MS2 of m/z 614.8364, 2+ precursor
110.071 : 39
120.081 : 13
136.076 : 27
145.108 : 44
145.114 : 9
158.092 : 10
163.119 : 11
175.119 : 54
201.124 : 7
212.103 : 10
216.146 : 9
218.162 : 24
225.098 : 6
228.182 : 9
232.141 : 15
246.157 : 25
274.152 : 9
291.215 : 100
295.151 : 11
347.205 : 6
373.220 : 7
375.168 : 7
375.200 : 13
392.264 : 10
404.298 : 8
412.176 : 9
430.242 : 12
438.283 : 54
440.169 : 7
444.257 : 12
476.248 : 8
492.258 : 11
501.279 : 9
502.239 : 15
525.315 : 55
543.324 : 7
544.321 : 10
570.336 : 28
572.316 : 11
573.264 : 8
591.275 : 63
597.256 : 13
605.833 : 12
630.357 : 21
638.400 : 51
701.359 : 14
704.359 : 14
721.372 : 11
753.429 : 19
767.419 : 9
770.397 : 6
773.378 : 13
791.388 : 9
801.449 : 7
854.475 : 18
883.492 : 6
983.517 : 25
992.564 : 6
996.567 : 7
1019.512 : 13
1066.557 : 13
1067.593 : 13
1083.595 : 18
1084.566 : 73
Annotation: 291.215 is y1, 438.283 is y2, 525.315 is y3, 638.400 is y4, 753.429 is y5, 854.475 is y6, 983.517 is y7, 492.258 is y7(2+), 246.157 is b1, 375.200 is b2, 476.248 is b3, 591.275 is b4, 704.359 is b5, 791.388 is b6, 573.264 is b4-H2O, 773.378 is b6-H2O, 218.162 is a1, 347.205 is a2, 605.833 is p-H2O(2+), 201.124 is int. LS, 120.081 is imm. F, 145.108 is tag ion
Possible sequences: {"[iTRAQ4plex]-TETDLSFK[iTRAQ4plex]": 0.65, "[iTRAQ4plex]-TTEDLSFK[iTRAQ4plex]": 0.35}
Precursor neutral mass: 1227.658 Da

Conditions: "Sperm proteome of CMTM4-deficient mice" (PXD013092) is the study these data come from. The origin of the sample is Mus musculus. Experimental condition: material: sperm; itraq mix: Cmtm4 knockout and wild type. The proteins underwent trypsin digestion. The instrument was Q Exactive.